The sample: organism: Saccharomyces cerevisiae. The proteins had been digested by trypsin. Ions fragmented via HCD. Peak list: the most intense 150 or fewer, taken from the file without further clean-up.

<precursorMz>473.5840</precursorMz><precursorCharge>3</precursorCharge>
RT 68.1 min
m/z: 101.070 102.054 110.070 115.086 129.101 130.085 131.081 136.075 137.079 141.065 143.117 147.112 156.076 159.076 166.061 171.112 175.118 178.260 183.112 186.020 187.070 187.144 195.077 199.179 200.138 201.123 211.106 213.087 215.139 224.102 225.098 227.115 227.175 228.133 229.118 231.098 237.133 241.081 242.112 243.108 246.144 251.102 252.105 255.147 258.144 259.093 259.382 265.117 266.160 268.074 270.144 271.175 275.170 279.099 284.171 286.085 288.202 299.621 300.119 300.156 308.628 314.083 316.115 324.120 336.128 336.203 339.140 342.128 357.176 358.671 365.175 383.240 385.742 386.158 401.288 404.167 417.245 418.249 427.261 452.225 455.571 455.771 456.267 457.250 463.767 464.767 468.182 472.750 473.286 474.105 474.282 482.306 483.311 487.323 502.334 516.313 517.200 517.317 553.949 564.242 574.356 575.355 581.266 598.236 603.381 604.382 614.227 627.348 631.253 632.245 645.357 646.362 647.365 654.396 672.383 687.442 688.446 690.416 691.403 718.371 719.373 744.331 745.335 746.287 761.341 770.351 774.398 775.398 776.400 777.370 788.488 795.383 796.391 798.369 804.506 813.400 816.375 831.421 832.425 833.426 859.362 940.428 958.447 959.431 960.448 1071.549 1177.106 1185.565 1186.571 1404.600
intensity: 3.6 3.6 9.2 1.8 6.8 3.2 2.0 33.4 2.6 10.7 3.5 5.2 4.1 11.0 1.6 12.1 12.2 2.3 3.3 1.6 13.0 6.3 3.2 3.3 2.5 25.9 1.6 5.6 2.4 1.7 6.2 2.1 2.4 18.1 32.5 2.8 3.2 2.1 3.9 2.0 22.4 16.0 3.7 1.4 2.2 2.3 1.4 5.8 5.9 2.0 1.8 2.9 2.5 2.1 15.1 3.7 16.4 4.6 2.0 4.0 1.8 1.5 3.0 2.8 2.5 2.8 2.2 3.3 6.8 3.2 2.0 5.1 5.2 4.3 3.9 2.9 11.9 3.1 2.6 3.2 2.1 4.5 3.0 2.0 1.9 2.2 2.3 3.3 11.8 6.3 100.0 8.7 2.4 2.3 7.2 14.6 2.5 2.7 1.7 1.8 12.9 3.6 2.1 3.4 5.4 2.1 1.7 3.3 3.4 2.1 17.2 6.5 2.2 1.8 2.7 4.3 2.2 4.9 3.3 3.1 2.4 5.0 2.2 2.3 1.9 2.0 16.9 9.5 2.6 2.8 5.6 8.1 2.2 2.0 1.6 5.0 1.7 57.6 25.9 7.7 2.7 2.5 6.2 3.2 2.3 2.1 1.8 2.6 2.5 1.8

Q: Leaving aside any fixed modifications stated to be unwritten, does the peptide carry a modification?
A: The answer is no.

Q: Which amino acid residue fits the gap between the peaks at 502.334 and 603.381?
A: The gap comes to 101.047. The residue that fits is threonine (T), residue mass 101.048.

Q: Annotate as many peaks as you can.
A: 102.05: a1, 110.07: imm. H, 175.12: y1, 242.11: b4-H2O++, 271.18: y2-NH3, 288.20: y2, 299.62: b5-H2O++, 308.63: b5++, 386.16: b3-H2O, 401.29: y3, 404.17: b3, 502.33: y4, 598.24: b5-H2O, 603.38: y5, 604.38: y5 M+1, 645.36: y11++, 690.42: y6

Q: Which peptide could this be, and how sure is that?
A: EHHPDLSTTILR
Posterior probability: 99%
Next best: nothing close

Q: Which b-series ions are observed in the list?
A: b3 and b5.

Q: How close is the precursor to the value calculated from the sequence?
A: Computed m/z 473.5844, giving -0.8 ppm error.

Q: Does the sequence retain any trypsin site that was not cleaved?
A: No missed sites.

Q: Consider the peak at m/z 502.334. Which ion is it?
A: The signal at m/z 502.334 is annotated y4: the last 4 residues (TILR), charge 1+.